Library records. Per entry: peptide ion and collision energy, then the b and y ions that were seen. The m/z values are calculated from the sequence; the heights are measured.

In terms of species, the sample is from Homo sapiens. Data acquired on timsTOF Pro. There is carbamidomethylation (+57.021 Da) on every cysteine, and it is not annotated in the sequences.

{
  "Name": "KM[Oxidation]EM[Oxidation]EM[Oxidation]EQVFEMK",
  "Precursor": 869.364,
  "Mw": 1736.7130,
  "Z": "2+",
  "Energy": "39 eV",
  "peaks": {"278.153": [100.0, "y2"], "407.196": [69.4, "y3"], "552.216": [45.0, "b4"], "554.264": [94.6, "y4"], "653.333": [28.8, "y5"], "681.258": [47.8, "b5"], "781.391": [32.4, "y6"], "828.294": [36.9, "b6"], "910.434": [22.5, "y7"], "957.336": [36.0, "b7"], "1085.395": [36.9, "b8"], "1333.547": [28.8, "y10"]}
}

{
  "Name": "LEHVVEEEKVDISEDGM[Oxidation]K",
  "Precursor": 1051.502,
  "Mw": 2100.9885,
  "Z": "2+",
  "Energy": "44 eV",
  "peaks": {"351.170": [60.0, "y3"], "380.193": [11.4, "b3"], "479.261": [69.5, "b4"], "578.330": [74.3, "b5"], "595.239": [57.1, "y5"], "682.271": [100.0, "y6"], "707.372": [60.0, "b6"], "795.355": [21.9, "y7"], "836.415": [49.5, "b7"], "910.382": [92.4, "y8"], "965.457": [27.6, "b8"], "1093.552": [40.9, "b9"], "1137.546": [9.5, "y10"], "1307.648": [11.4, "b11"], "1507.764": [36.2, "b13"], "1623.742": [45.7, "y14"]}
}

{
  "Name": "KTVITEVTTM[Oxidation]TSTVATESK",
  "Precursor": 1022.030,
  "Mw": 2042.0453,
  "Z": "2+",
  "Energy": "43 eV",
  "peaks": {"329.218": [68.0, "b3"], "363.187": [49.5, "y3"], "442.302": [49.5, "b4"], "464.235": [100.0, "y4"], "535.272": [83.5, "y5"], "735.388": [23.7, "y7"], "771.461": [38.1, "b7"], "822.420": [26.8, "y8"], "872.509": [22.7, "b8"], "923.468": [27.8, "y9"], "1120.592": [26.8, "b10"], "1171.551": [10.3, "y11"], "1272.599": [47.4, "y12"], "1308.672": [11.3, "b12"], "1601.757": [44.3, "y15"]}
}

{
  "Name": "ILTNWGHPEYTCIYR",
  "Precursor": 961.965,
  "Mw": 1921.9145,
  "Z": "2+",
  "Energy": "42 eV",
  "peaks": {"328.223": [77.3, "b3"], "442.266": [34.0, "b4"], "611.297": [20.6, "y4"], "628.345": [100.0, "b5"], "712.345": [30.5, "y5"], "822.426": [72.4, "b7"], "875.408": [19.2, "y6"], "1004.451": [25.5, "y7"], "1048.521": [33.3, "b9"], "1101.503": [55.3, "y8"], "1211.584": [51.1, "b10"], "1238.562": [7.1, "y9"], "1295.584": [55.3, "y10"], "1595.706": [7.1, "y12"]}
}

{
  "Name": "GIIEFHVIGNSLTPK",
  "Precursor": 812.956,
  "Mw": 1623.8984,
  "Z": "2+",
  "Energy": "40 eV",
  "peaks": {"244.166": [59.1, "y2"], "284.197": [65.6, "b3"], "345.213": [92.2, "y3"], "413.239": [61.7, "b4"], "458.297": [35.7, "y4"], "545.329": [27.9, "y5"], "560.308": [41.6, "b5"], "659.372": [6.5, "y6"], "697.367": [33.8, "b6"], "716.394": [100.0, "y7"], "796.435": [70.8, "b7"], "829.478": [74.0, "y8"], "909.519": [28.6, "b8"], "928.546": [64.9, "y9"], "966.541": [29.2, "b9"], "1065.605": [42.2, "y10"], "1080.584": [31.2, "b10"], "1212.674": [20.8, "y11"], "1341.716": [35.1, "y12"], "1381.747": [17.5, "b13"]}
}

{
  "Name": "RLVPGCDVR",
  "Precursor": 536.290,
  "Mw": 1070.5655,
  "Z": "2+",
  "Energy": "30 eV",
  "peaks": {"274.187": [61.6, "y2"], "369.261": [12.6, "b3"], "389.214": [21.1, "y3"], "466.314": [18.7, "b4"], "523.335": [11.6, "b5"], "606.266": [33.0, "y5"], "683.366": [17.0, "b6"], "703.319": [30.6, "y6"], "798.393": [100.0, "b7"], "802.388": [3.4, "y7"], "897.461": [15.6, "b8"], "915.472": [17.7, "y8"]}
}